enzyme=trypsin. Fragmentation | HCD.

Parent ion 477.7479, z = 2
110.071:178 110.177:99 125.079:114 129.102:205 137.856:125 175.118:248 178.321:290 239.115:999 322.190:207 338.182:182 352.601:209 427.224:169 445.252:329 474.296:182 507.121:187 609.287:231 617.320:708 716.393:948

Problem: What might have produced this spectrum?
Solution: {"THVSAHFR": "almost certain, 99%"}

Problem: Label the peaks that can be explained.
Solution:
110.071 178 immonium H
110.177 99 unknown
125.079 114 unknown
129.102 205 unknown
137.856 125 unknown
175.118 248 y1
178.321 290 unknown
239.115 999 b2
322.190 207 y2
338.182 182 b3
352.601 209 unknown
427.224 169 y7^2+
445.252 329 unknown
474.296 182 unknown
507.121 187 unknown
609.287 231 unknown
617.320 708 y5
716.393 948 y6